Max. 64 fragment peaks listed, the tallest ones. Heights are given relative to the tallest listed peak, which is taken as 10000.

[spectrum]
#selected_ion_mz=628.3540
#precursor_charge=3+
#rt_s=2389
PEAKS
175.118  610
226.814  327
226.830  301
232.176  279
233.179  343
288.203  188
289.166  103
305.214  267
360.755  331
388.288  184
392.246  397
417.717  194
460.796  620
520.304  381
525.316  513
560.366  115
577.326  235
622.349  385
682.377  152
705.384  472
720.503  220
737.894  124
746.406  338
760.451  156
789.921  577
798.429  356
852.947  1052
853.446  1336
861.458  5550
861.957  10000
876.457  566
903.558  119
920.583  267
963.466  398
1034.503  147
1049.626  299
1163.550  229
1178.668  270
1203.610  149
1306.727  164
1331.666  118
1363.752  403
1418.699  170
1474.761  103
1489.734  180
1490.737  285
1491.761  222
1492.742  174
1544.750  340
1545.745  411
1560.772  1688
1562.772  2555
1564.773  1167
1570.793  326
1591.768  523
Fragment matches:
m/z 175.118: y1 +R
m/z 288.203: y2 +L
m/z 720.503: y3 +K(tmtpro)
m/z 360.755: y3 2+
m/z 920.583: y5 +AE
m/z 460.796: y5 2+
m/z 1049.626: y6 +E
m/z 525.316: y6 2+
m/z 1178.668: y7 +E
m/z 1306.727: y8 +Q
m/z 1363.752: y9 +G
m/z 682.377: y9 2+
m/z 746.406: y10 2+ +Q
m/z 392.246: b1 +(tmtpro)-S
m/z 520.304: b2 +Q
m/z 577.326: b3 +G
m/z 705.384: b4 +Q
m/z 963.466: b6 +EE
m/z 1034.503: b7 +A
m/z 1163.550: b8 +E
m/z 798.429: b9 2+ +K(tmtpro)
m/z 903.558: y5-NH3
m/z 737.894: y10-NH3 2+
m/z 789.921: b9-NH3 2+
m/z 622.349: precursor-H2O 3+
m/z 305.214: tag ion
Best hit: (tmtpro)-SQGQEEAEK(tmtpro)LR
Estimated confidence: 99%
Modified residues: a TMTpro tag on the N-terminus and a TMTpro tag on K9; Elemental formula: C67[13C]14H137N19[15N]4O27; Mass error: -0.2 ppm; Cleavages seen: 10 of 10; Order taken from the database: none

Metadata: The peptides come from proteins digested with trypsin. The mass spectrometer used for acquisition was Orbitrap Fusion Lumos.